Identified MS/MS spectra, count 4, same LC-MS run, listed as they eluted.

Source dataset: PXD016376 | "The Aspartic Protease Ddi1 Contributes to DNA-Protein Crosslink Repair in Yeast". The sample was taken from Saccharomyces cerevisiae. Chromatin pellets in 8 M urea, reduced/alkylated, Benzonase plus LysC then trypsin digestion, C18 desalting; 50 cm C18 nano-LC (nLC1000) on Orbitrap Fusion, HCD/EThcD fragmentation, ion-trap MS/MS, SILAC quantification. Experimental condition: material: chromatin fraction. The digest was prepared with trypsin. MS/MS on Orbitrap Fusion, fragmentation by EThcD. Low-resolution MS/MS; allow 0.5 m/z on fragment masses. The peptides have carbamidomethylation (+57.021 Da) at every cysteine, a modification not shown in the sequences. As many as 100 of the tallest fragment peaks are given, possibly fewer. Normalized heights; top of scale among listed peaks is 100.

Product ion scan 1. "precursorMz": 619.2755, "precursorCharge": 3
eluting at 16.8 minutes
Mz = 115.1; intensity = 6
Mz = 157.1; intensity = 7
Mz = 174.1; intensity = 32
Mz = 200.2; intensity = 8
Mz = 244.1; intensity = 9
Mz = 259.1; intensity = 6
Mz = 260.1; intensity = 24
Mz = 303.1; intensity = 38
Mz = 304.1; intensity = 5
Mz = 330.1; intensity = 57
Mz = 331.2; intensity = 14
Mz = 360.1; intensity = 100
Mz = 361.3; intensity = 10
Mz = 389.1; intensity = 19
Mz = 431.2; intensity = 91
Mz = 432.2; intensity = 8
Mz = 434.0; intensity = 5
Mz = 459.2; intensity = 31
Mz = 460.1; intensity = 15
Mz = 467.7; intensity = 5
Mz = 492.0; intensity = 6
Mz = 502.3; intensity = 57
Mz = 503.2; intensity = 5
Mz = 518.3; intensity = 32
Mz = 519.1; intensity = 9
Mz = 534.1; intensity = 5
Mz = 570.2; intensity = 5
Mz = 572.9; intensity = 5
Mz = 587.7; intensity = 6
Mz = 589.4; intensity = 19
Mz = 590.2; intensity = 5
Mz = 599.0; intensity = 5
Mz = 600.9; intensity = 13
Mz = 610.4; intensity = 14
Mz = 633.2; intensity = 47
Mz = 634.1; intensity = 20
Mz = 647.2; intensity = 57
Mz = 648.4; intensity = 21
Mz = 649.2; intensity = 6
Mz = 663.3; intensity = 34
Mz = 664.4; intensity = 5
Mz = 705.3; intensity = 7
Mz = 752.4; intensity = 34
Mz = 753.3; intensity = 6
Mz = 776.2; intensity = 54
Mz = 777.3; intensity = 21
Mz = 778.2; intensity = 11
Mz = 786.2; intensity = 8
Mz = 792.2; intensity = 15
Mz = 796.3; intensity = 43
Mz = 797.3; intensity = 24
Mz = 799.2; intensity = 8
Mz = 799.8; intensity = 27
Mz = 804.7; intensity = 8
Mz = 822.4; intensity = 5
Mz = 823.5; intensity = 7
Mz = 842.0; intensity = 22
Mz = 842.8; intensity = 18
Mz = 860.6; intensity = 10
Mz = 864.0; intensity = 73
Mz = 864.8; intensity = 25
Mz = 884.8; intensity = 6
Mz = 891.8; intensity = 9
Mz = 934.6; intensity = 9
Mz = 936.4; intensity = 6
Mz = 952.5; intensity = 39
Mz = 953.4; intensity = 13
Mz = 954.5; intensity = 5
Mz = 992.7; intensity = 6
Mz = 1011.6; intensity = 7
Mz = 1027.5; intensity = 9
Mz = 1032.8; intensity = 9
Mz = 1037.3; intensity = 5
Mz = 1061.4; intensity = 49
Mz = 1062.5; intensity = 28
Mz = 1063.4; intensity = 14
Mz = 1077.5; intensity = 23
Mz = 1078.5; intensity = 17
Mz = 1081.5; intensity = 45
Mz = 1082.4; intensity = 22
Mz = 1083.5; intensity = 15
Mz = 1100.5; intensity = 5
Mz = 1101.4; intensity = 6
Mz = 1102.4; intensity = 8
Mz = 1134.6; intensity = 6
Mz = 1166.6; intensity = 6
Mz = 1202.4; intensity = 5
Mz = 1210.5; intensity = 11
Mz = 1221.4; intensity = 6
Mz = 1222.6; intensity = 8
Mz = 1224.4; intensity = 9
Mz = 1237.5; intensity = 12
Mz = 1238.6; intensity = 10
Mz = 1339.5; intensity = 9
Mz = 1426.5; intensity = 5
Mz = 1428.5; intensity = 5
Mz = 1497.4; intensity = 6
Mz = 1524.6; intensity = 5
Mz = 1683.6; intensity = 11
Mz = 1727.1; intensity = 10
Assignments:
174.1 → c1
259.1 → y2-NH3
260.1 → z2
303.1 → c2
360.1 → c3
389.1 → z3
431.2 → c4
502.3 → c5
518.3 → z4
534.1 → y4
633.2 → c6
647.2 → z5
663.3 → y5
776.2 → z6
792.2 → y6
796.3 → c7
799.8 → c13^2
864.0 → c14^2
952.5 → c8
1061.4 → z8
1077.5 → y8
1081.5 → c9
1210.5 → c10
1224.4 → z9
1339.5 → c11
1426.5 → z11
1683.6 → z14
Candidates, best first:
- REGAAMYREEEEEEK (near certain)
Mods: none
Calculated monoisotopic mass: 1854.8054 Da
Order not fixed by the main ion series: none

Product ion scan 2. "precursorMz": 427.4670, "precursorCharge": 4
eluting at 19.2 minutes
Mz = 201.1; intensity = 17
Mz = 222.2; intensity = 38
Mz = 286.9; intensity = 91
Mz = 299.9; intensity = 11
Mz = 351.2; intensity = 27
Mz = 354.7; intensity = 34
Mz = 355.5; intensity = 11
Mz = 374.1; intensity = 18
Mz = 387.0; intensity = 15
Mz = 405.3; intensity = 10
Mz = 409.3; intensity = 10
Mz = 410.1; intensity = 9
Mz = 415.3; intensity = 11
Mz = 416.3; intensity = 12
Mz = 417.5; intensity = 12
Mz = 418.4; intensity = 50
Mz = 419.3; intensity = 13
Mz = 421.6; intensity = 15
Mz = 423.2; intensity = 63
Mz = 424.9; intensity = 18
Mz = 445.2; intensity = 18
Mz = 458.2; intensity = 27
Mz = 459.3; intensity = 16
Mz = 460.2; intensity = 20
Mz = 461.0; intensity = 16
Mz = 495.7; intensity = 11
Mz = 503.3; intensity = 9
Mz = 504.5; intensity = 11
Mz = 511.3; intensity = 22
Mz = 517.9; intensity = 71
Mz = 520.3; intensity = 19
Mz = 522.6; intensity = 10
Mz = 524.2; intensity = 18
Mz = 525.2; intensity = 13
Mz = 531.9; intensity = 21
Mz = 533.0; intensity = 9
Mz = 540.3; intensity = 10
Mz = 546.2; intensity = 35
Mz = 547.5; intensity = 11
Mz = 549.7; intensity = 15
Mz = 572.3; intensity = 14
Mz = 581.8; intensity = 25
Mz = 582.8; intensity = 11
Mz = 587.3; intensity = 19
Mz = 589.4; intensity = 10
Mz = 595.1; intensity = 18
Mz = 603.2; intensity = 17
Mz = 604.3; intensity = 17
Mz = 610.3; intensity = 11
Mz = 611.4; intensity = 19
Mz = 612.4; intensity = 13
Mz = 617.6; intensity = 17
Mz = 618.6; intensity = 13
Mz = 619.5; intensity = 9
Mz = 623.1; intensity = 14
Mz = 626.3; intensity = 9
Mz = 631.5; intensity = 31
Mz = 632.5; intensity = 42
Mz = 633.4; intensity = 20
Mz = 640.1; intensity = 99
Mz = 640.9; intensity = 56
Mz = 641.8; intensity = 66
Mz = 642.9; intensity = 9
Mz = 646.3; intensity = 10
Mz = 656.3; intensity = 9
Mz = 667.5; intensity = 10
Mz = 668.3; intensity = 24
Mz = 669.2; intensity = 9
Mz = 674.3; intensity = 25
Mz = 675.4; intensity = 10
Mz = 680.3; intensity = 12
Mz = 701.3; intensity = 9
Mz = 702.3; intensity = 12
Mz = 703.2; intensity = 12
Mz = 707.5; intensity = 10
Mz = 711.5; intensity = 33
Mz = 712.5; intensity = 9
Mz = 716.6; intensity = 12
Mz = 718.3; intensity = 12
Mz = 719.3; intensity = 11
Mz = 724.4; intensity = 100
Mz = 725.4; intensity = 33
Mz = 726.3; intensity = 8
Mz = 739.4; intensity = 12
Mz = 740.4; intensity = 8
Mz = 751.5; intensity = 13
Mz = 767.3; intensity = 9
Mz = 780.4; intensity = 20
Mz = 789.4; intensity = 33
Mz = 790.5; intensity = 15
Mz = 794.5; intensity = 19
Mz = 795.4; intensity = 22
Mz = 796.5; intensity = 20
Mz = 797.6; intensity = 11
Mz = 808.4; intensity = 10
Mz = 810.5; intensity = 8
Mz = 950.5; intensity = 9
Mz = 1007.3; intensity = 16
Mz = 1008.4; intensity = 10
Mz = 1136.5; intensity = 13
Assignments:
374.1 → z3
445.2 → z4
504.5 → z9^2
517.9 → c8^2
546.2 → z5
572.3 → c4
632.5 → c10^2
674.3 → z6
701.3 → c5
711.5 → z12^2
789.4 → c13^2 or z7
1007.3 → z9
1136.5 → z10
Candidates, best first:
- RIREEFADQTANEK (near certain)
Mods: none
Calculated monoisotopic mass: 1705.8384 Da
Order not fixed by the main ion series: R1-I2, R3-E4, F6-D8, N12-K14

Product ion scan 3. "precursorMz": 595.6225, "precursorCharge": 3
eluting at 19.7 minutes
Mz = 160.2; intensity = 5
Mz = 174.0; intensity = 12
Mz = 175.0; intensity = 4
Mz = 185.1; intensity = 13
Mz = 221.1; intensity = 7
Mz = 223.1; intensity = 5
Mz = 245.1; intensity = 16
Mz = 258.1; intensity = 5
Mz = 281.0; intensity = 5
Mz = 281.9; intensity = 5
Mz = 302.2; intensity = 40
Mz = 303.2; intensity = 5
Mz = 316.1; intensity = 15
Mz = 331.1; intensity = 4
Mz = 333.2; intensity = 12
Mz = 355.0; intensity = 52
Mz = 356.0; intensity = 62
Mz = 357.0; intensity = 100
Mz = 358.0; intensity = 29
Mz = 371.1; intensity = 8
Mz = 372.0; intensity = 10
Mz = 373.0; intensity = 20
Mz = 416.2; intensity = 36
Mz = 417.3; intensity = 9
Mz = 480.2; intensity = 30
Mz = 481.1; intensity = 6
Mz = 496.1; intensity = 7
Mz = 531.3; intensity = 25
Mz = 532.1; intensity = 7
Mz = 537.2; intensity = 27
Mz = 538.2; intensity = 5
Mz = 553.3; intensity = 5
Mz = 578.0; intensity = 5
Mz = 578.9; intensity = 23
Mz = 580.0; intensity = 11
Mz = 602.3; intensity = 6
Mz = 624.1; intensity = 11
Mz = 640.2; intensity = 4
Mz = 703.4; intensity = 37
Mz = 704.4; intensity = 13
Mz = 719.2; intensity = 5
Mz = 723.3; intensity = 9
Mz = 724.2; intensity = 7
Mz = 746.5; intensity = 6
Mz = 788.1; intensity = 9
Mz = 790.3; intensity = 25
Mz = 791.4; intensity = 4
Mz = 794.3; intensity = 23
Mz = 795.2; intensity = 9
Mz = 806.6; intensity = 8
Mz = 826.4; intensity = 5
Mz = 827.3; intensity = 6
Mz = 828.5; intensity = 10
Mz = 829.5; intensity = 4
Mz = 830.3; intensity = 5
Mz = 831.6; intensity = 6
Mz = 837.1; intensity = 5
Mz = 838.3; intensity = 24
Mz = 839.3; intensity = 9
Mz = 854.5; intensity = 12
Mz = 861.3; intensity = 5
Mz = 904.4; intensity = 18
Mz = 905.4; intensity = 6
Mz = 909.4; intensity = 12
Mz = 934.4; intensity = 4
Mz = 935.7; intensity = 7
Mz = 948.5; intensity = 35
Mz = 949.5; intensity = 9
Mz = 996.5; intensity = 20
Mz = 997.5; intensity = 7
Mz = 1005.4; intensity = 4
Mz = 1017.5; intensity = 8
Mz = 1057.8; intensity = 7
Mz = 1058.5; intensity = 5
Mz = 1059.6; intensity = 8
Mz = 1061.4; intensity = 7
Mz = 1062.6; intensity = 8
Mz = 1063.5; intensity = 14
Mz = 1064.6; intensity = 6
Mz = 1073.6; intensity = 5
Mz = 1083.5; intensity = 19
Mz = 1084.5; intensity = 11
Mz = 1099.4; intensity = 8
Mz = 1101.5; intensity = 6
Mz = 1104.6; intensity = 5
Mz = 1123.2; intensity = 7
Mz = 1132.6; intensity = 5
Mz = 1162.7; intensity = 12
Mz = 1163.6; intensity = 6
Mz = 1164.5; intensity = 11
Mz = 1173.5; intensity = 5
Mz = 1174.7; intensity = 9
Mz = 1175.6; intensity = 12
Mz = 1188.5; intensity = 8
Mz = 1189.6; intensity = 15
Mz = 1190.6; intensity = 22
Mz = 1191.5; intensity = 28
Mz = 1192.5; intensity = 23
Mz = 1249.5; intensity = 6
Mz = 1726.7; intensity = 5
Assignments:
174.0 → c1
245.1 → y2-NH3
302.2 → c2
333.2 → z3
416.2 → c3
480.2 → z4
531.3 → c4
537.2 → z5
553.3 → y5
602.3 → c5
624.1 → z6
640.2 → y6
703.4 → c6
723.3 → z7
790.3 → c7
838.3 → z8
909.4 → z9
948.5 → c9
996.5 → z10
1063.5 → c10
1083.5 → z11
1099.4 → y11
1162.7 → c11
1249.5 → c12
Candidates, best first:
- RKNDATSSADVSGFSSR (near certain)
Mods: none
Calculated monoisotopic mass: 1783.8449 Da
Order not fixed by the main ion series: S15-R17

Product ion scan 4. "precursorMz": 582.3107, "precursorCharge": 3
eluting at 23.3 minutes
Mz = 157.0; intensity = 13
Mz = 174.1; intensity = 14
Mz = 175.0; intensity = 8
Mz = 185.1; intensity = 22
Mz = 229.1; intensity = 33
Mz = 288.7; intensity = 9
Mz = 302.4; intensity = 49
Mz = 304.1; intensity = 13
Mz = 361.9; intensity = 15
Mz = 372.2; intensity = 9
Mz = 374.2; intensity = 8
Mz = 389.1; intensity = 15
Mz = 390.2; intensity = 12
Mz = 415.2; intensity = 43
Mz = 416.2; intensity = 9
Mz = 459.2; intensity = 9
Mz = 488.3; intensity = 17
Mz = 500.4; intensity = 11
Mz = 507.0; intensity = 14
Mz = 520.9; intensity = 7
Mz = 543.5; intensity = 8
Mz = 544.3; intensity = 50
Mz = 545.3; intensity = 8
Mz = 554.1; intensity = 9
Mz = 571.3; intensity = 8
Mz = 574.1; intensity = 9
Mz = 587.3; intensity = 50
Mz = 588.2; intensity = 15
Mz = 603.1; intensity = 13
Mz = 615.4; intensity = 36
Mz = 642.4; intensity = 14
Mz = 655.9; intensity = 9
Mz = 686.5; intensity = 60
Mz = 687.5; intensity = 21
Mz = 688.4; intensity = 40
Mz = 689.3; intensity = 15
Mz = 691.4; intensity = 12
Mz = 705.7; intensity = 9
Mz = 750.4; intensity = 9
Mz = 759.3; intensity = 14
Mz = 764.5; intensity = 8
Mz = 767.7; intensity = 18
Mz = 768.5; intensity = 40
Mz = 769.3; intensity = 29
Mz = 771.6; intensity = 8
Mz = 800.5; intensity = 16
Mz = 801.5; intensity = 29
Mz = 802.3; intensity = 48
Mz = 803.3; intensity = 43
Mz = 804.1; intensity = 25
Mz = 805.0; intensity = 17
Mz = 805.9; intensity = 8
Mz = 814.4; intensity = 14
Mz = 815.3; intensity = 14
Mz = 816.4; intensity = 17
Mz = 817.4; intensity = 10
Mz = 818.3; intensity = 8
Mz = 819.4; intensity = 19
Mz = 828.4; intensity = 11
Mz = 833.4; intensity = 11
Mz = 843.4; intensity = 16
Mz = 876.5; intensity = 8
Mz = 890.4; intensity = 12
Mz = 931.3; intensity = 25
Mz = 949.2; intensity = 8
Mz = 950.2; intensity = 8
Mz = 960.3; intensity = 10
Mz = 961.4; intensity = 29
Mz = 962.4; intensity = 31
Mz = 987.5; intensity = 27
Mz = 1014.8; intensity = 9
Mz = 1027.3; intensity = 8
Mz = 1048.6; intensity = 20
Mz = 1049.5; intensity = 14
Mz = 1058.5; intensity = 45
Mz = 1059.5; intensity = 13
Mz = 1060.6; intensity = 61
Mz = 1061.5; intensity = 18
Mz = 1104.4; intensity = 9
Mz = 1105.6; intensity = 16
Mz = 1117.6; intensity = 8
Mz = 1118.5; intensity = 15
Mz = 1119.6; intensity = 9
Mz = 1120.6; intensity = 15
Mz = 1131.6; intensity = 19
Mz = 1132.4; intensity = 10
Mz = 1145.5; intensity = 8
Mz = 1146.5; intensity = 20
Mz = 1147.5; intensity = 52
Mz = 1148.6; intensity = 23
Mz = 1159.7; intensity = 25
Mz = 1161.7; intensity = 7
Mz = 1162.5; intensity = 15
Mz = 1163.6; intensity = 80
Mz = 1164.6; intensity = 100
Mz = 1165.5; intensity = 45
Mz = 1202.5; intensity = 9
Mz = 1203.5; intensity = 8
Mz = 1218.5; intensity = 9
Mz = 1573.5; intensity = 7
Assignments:
174.1 → c1
302.4 → c2
304.1 → y2
389.1 → z3
415.2 → c3
488.3 → z4
544.3 → c4
587.3 → z5
615.4 → c5
686.5 → c6
688.4 → z6
759.3 → z7
815.3 → c7
890.4 → y8
931.3 → z9
987.5 → c9
1058.5 → c10
1060.6 → z10
1131.6 → z11
1147.5 → y11
1159.7 → c11
1202.5 → z12
1218.5 → y12
Candidates, best first:
- RKLEAAEGDATVVTER (near certain)
Mods: none
Calculated monoisotopic mass: 1743.9115 Da
Order not fixed by the main ion series: E15-R16